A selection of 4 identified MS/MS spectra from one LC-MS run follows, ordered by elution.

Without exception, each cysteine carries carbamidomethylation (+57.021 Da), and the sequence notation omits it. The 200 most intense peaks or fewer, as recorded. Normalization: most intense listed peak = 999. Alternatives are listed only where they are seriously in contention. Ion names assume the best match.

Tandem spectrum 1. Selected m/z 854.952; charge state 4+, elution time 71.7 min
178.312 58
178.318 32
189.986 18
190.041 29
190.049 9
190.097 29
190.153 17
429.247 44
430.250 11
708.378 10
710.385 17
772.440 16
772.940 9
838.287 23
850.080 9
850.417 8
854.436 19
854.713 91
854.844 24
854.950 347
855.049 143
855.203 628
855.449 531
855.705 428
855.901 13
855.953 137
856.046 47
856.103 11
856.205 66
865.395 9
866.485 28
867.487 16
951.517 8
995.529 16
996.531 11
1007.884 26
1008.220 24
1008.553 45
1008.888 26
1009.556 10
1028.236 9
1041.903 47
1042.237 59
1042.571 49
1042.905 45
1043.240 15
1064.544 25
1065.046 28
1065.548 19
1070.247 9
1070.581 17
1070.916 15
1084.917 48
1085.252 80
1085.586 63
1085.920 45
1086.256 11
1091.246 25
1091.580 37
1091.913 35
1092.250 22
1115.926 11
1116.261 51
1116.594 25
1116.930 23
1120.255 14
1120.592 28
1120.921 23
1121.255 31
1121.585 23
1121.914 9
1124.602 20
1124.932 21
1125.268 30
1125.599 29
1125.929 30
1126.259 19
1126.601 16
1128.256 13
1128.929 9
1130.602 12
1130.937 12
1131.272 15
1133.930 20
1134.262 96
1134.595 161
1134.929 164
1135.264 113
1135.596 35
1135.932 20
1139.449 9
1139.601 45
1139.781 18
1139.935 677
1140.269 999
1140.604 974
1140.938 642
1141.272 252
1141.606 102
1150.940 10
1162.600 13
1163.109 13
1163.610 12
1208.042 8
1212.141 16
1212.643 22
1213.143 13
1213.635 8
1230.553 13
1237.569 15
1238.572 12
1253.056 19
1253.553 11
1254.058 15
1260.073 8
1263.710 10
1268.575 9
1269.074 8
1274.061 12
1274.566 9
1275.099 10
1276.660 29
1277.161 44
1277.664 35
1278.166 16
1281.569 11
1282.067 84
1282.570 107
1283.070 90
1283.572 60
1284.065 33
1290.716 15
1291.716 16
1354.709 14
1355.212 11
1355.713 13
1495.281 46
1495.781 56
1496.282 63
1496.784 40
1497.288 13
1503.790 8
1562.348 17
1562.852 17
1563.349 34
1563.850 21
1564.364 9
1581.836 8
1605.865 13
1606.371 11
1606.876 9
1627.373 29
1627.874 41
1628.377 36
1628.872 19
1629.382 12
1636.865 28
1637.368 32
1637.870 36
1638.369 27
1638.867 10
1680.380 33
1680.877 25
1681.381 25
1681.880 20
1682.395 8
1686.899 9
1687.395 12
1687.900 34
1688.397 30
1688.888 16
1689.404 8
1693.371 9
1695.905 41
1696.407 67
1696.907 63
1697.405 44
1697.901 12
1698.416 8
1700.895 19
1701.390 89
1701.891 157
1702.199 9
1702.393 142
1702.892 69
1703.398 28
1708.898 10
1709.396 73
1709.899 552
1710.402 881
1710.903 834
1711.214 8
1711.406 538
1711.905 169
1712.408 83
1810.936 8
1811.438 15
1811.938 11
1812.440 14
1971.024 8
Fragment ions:
865.395  y8
1064.544  z20^2+
1162.600  z22^2+
1212.141  z23^2+
1276.660  z24^2+
1354.709  z25^2+
1495.281  z28^2+
1091.246  z31^3+
429.247  c4
710.385  c7
866.485  c8
995.529  c9
1290.716  c12
772.440  c14^2+
1562.348  c30^2+
1041.903  c30^3+
1084.917  c31^3+
854.950  parent^4+
1139.601  parent^3+
1708.898  parent^2+
430.250  c4 M+1
772.940  c14^2+ M+1
855.203  parent^4+ M+1
855.449  parent^4+ M+2
855.705  parent^4+ M+3
867.487  c8 M+1
996.531  c9 M+1
1042.237  c30^3+ M+1
1042.571  c30^3+ M+2
1042.905  c30^3+ M+3
1065.046  z20^2+ M+1
1065.548  z20^2+ M+2
1085.252  c31^3+ M+1
1085.586  c31^3+ M+2
1085.920  c31^3+ M+3
1091.580  z31^3+ M+1
1091.913  z31^3+ M+2
1092.250  z31^3+ M+3
1163.109  z22^2+ M+1
1163.610  z22^2+ M+2
1212.643  z23^2+ M+1
1213.143  z23^2+ M+2
1213.635  z23^2+ M+3
1277.161  z24^2+ M+1
1277.664  z24^2+ M+2
1278.166  z24^2+ M+3
1291.716  c12 M+1
1355.212  z25^2+ M+1
1355.713  z25^2+ M+2
1495.781  z28^2+ M+1
1496.282  z28^2+ M+2
1496.784  z28^2+ M+3
1562.852  c30^2+ M+1
1563.349  c30^2+ M+2
1563.850  c30^2+ M+3
Ranked matches:
1. EKPGSPPREVVPRPRPGVTEATITGLEPGTEY, 0.90

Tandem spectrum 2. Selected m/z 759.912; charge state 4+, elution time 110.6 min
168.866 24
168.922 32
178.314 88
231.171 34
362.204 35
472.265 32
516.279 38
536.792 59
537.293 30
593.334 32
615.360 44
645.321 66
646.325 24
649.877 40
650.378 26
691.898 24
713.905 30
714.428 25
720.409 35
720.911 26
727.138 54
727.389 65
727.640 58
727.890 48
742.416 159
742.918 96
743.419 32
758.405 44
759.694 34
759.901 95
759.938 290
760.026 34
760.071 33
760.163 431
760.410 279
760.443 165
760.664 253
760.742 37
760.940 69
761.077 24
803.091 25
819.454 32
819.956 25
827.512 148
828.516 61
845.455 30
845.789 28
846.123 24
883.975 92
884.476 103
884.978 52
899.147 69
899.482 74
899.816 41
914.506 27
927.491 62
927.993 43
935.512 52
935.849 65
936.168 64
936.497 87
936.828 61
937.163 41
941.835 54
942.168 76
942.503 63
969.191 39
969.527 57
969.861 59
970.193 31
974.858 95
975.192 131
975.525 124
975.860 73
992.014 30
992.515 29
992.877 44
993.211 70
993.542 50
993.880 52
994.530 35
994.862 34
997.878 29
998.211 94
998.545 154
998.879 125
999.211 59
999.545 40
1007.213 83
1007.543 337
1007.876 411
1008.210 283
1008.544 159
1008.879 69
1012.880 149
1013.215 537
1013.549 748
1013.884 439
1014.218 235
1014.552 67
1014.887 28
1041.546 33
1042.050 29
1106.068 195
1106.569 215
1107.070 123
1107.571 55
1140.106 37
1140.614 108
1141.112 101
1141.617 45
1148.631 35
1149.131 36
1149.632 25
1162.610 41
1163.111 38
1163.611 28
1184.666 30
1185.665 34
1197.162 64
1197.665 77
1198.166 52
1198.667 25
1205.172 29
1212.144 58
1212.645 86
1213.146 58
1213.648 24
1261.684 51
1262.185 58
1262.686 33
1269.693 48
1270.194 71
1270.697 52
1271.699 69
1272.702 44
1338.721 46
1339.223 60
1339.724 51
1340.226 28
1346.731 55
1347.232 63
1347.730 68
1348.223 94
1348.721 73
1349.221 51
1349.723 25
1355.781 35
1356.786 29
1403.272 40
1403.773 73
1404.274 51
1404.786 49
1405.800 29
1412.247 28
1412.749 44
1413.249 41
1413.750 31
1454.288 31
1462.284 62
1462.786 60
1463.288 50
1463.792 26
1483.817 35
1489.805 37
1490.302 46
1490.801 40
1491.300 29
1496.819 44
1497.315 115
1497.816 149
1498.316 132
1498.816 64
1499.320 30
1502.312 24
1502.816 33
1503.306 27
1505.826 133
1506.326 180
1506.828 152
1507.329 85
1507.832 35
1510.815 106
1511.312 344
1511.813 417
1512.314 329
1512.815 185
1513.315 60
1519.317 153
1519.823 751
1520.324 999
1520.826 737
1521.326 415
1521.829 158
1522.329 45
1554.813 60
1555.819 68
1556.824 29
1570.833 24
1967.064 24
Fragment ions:
231.171  y2
1570.833  y15
1148.631  y22^2+
1205.172  y23^2+
1269.693  y24^2+
1346.731  y26^2+
615.360  z6
714.428  z7
827.512  z8
1184.666  z11
1271.699  z12
1554.813  z15
1140.614  z22^2+
1197.162  z23^2+
1261.684  z24^2+
1338.721  z26^2+
935.512  z27^3+
845.455  b24^3+
969.191  b28^3+
362.204  c3
516.279  c5
645.321  c6
914.506  c8
536.792  c10^2+
1185.665  c11
593.334  c11^2+
649.877  c12^2+
713.905  c13^2+
1483.817  c14
742.416  c14^2+
819.454  c16^2+
883.975  c17^2+
927.491  c18^2+
992.014  c19^2+
1041.546  c20^2+
1106.068  c21^2+
1162.610  c22^2+
1212.144  c23^2+
899.147  c26^3+
1412.247  c27^2+
941.835  c27^3+
974.858  c28^3+
828.516  z8+H
1272.702  z12+H
1555.819  z15+H
1967.064  z19+H
1014.552  c9-H
1012.880  parent^3+
537.293  c10^2+ M+1
646.325  c6 M+1
650.378  c12^2+ M+1
742.918  c14^2+ M+1
743.419  c14^2+ M+2
819.956  c16^2+ M+1
845.789  b24^3+ M+1
846.123  b24^3+ M+2
884.476  c17^2+ M+1
884.978  c17^2+ M+2
899.482  c26^3+ M+1
899.816  c26^3+ M+2
927.993  c18^2+ M+1
935.849  z27^3+ M+1
942.168  c27^3+ M+1
942.503  c27^3+ M+2
969.527  b28^3+ M+1
969.861  b28^3+ M+2
970.193  b28^3+ M+3
975.192  c28^3+ M+1
975.525  c28^3+ M+2
975.860  c28^3+ M+3
992.515  c19^2+ M+1
1042.050  c20^2+ M+1
1106.569  c21^2+ M+1
1107.070  c21^2+ M+2
1107.571  c21^2+ M+3
1141.112  z22^2+ M+1
1141.617  z22^2+ M+2
1149.131  y22^2+ M+1
1149.632  y22^2+ M+2
1163.111  c22^2+ M+1
1163.611  c22^2+ M+2
1197.665  z23^2+ M+1
1198.166  z23^2+ M+2
1198.667  z23^2+ M+3
1212.645  c23^2+ M+1
1213.146  c23^2+ M+2
1213.648  c23^2+ M+3
1262.185  z24^2+ M+1
1262.686  z24^2+ M+2
1270.194  y24^2+ M+1
1270.697  y24^2+ M+2
1339.223  z26^2+ M+1
1339.724  z26^2+ M+2
1340.226  z26^2+ M+3
1347.232  y26^2+ M+1
1347.730  y26^2+ M+2
1348.223  y26^2+ M+3
1412.749  c27^2+ M+1
1413.249  c27^2+ M+2
1413.750  c27^2+ M+3
1556.824  z15+H M+1
Ranked matches:
1. DTKGPEIRTGILQGGPESEVELVKGSQVL, 0.99

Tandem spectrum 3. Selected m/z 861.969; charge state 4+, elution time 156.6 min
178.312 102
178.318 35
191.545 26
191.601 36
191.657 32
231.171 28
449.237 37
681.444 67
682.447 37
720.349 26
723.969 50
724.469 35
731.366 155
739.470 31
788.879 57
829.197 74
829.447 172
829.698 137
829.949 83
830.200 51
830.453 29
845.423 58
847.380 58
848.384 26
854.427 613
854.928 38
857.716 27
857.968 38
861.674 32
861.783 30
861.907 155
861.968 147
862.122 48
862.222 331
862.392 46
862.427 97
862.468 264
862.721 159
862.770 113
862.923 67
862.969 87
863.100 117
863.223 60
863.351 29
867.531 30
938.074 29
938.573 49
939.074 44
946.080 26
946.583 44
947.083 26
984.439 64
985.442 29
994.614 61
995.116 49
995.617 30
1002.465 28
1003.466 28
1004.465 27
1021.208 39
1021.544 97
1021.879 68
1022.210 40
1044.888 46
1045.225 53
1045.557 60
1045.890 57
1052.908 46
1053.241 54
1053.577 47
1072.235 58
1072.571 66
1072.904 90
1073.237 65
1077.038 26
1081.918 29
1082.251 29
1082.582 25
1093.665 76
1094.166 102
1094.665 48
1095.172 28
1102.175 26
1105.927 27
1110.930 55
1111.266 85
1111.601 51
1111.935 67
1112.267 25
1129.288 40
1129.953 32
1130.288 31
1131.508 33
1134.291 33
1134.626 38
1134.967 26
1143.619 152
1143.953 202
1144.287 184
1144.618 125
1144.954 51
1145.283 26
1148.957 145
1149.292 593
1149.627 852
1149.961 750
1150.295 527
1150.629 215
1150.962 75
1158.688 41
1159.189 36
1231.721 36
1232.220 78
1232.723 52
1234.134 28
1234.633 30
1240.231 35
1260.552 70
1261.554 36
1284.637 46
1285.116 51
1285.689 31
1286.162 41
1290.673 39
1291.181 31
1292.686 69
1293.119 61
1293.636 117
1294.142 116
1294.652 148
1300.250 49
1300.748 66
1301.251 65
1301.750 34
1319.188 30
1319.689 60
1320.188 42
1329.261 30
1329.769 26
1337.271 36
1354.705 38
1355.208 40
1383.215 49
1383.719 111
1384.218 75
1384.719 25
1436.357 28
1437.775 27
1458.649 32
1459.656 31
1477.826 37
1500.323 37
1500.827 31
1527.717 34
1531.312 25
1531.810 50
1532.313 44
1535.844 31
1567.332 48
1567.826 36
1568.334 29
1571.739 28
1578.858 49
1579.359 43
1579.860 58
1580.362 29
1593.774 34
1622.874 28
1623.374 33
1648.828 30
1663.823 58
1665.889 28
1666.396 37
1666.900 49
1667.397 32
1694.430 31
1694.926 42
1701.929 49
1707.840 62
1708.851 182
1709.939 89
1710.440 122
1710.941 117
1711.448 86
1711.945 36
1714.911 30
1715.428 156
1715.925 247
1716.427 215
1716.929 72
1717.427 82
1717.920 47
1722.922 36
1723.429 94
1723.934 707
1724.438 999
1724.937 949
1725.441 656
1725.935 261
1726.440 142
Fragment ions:
231.171  y2
946.080  y18^2+
681.444  z7
723.969  z15^2+
938.074  z18^2+
994.614  z19^2+
1093.665  z21^2+
1231.721  z23^2+
1300.250  z24^2+
1072.235  b31^3+
449.237  c5
847.380  c9
984.439  c10
1260.552  c12
1458.649  c14
1571.739  c15
1234.134  c22^2+
1290.673  c23^2+
1319.188  c24^2+
1354.705  c25^2+
1383.215  c26^2+
1531.312  c29^2+
1021.208  c29^3+
1044.888  c30^3+
1665.889  c32^2+
1110.930  c32^3+
682.447  z7+H
739.470  z8+H
867.531  z10+H
857.716  parent-NH3^4+
861.968  parent^4+
1148.957  parent^3+
1722.922  parent^2+
724.469  z15^2+ M+1
848.384  c9 M+1
857.968  parent-NH3^4+ M+1
862.222  parent^4+ M+1
862.468  parent^4+ M+2
862.721  parent^4+ M+3
938.573  z18^2+ M+1
939.074  z18^2+ M+2
946.583  y18^2+ M+1
947.083  y18^2+ M+2
985.442  c10 M+1
995.116  z19^2+ M+1
995.617  z19^2+ M+2
1021.544  c29^3+ M+1
1021.879  c29^3+ M+2
1022.210  c29^3+ M+3
1045.225  c30^3+ M+1
1045.557  c30^3+ M+2
1045.890  c30^3+ M+3
1072.571  b31^3+ M+1
1072.904  b31^3+ M+2
1073.237  b31^3+ M+3
1094.166  z21^2+ M+1
1094.665  z21^2+ M+2
1095.172  z21^2+ M+3
1111.266  c32^3+ M+1
1111.601  c32^3+ M+2
1111.935  c32^3+ M+3
1232.220  z23^2+ M+1
1232.723  z23^2+ M+2
1234.633  c22^2+ M+1
1261.554  c12 M+1
1291.181  c23^2+ M+1
1300.748  z24^2+ M+1
1301.251  z24^2+ M+2
1301.750  z24^2+ M+3
1319.689  c24^2+ M+1
1320.188  c24^2+ M+2
1355.208  c25^2+ M+1
1383.719  c26^2+ M+1
1384.218  c26^2+ M+2
1384.719  c26^2+ M+3
1459.656  c14 M+1
1531.810  c29^2+ M+1
1532.313  c29^2+ M+2
1666.396  c32^2+ M+1
1666.900  c32^2+ M+2
1667.397  c32^2+ M+3
1723.429  parent^2+ M+1
Ranked matches:
1. VSSSADPEGHFETPIWIERVVIIGAGKPAAVVL, 0.99

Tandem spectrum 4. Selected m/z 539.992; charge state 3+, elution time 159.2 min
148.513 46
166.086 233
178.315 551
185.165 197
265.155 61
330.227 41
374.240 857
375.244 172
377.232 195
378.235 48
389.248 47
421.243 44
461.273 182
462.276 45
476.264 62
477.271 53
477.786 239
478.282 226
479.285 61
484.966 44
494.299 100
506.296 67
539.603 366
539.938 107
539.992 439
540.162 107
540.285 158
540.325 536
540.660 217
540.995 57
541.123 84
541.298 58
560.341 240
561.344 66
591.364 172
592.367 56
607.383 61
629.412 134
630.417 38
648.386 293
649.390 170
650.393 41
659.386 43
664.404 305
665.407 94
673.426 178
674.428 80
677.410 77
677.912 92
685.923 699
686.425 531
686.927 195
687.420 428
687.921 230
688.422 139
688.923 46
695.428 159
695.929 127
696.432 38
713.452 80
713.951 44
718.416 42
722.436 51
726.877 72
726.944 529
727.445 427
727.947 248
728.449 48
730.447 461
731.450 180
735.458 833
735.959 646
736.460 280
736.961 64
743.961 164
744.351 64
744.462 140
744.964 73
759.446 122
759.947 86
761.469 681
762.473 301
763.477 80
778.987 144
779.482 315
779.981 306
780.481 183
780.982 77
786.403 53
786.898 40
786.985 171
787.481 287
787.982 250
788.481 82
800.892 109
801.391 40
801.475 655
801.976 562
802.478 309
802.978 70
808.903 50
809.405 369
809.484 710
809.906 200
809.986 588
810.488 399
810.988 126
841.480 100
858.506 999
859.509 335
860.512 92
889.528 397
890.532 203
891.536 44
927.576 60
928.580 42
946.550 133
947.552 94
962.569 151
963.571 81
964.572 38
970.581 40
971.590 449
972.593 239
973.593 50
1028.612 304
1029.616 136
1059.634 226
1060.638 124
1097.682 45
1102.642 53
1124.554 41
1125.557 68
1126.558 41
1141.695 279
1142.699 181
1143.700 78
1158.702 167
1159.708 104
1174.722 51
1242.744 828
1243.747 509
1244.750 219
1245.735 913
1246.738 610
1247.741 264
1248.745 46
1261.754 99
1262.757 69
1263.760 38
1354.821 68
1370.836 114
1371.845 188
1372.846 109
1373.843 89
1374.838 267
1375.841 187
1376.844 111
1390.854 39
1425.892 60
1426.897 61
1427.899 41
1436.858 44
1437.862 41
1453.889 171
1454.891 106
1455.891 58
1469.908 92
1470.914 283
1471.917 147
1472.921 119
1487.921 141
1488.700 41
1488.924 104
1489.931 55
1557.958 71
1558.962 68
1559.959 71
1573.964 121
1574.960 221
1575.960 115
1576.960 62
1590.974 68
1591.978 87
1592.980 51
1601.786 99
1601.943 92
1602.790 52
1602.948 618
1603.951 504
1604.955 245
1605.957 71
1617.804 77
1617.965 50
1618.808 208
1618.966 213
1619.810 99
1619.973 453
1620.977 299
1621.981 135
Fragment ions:
166.086  y1
265.155  y2
494.299  y4
607.383  y5
664.404  y6
389.248  y7^2+
962.569  y9
1174.722  y11
1261.754  y12
695.428  y13^2+
377.232  z3
591.364  z5
648.386  z6
761.469  z7
889.528  z8
946.550  z9
1059.634  z10
1158.702  z11
1245.735  z12
687.420  z13^2+
743.961  z14^2+
841.480  b8
421.243  b8^2+
477.786  b9^2+
506.296  b10^2+
677.410  b13^2+
726.944  b14^2+
374.240  c3
461.273  c4
560.341  c5
673.426  c6
730.447  c7
858.506  c8
971.590  c9
1028.612  c10
1141.695  c11
1242.744  c12
1370.836  c13
685.923  c13^2+
1469.908  c14
735.458  c14^2+
1371.845  y13-H2O
479.285  z4+H
649.390  z6+H
762.473  z7+H
890.532  z8+H
947.552  z9+H
1060.638  z10+H
1159.708  z11+H
1246.738  z12+H
1374.838  z13+H
1487.921  z14+H
970.581  c9-H
539.992  parent^3+
809.484  parent^2+
1617.965  parent
375.244  c3 M+1
378.235  z3 M+1
462.276  c4 M+1
540.325  parent^3+ M+1
540.660  parent^3+ M+2
540.995  parent^3+ M+3
561.344  c5 M+1
592.367  z5 M+1
650.393  z6+H M+1
665.407  y6 M+1
674.428  c6 M+1
677.912  b13^2+ M+1
686.425  c13^2+ M+1
686.927  c13^2+ M+2
687.921  z13^2+ M+1
688.422  z13^2+ M+2
688.923  z13^2+ M+3
695.929  y13^2+ M+1
696.432  y13^2+ M+2
727.445  b14^2+ M+1
727.947  b14^2+ M+2
728.449  b14^2+ M+3
731.450  c7 M+1
735.959  c14^2+ M+1
736.460  c14^2+ M+2
736.961  c14^2+ M+3
744.462  z14^2+ M+1
744.964  z14^2+ M+2
763.477  z7+H M+1
809.986  parent^2+ M+1
810.488  parent^2+ M+2
810.988  parent^2+ M+3
859.509  c8 M+1
860.512  c8 M+2
891.536  z8+H M+1
963.571  y9 M+1
964.572  y9 M+2
972.593  c9 M+1
973.593  c9 M+2
1029.616  c10 M+1
1142.699  c11 M+1
1143.700  c11 M+2
1243.747  c12 M+1
1244.750  c12 M+2
1247.741  z12+H M+1
1248.745  z12+H M+2
1262.757  y12 M+1
1263.760  y12 M+2
1372.846  y13-H2O M+1
1373.843  y13-H2O M+2
1375.841  z13+H M+1
1376.844  z13+H M+2
1488.924  z14+H M+1
1489.931  z14+H M+2
Ranked matches:
1. DLKSVLGQLGITKVF, 0.99

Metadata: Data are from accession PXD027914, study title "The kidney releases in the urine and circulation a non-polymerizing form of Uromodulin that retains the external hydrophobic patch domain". The analysed material came from Homo sapiens. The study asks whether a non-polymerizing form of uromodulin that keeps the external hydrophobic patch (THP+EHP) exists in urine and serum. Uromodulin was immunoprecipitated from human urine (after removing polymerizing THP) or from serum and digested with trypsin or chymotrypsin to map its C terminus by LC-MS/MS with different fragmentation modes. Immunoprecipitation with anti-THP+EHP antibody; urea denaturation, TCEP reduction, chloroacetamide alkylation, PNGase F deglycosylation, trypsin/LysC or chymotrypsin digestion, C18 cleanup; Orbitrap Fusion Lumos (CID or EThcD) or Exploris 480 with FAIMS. Digestion of the proteins employed chymotrypsin. Fragmentation used: EThcD.